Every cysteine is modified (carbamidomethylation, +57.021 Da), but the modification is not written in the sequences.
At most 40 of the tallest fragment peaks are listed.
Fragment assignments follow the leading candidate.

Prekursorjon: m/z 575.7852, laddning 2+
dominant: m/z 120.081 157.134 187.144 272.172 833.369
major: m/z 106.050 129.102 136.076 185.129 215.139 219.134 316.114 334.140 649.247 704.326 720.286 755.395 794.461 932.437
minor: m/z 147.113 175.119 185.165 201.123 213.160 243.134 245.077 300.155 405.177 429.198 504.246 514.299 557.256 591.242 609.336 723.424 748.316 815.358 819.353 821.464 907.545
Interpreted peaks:
106.050 y1 +S
219.134 y2 +I
185.129 b2 +AI
300.155 b3 +D
429.198 b4 +E
557.256 b6 +AG
704.326 b7 +F
833.369 b8 +E
932.437 b9 +V
201.123 y2-H2O
815.358 b8-H2O
157.134 a2
316.114 int(DEA)
334.140 int(GFE)
405.177 int(EAGF)
120.081 imm F
Ranked matches: {"AIDEAGFEVIS": "99%"}
Modified residues: none | Monoisotopic mass: 1149.5554 Da | Precursor error: +0.4 ppm | Intensity explained: 45% | Bonds covered: 8 of 10 | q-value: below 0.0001 | From protein: Heavy metal transport/detoxification protein, chaperone (SMUL_2035, A0AA86E048) | Residues: 58-68 | Species: Sulfurospirillum multivorans | Order not shown by the fragments: A1-I2, A5-G6

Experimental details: The study covers Sulfurospirillum multivorans and Sulfurospirillum cavolei NBRC 109482. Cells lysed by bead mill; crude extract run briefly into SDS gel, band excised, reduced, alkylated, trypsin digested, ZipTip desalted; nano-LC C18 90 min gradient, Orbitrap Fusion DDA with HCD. Sample details: material: cells; extract: crude extract, short SDS gel cleanup. The proteins were cleaved with trypsin. Mass spectrometer Orbitrap Fusion, fragmentation HCD.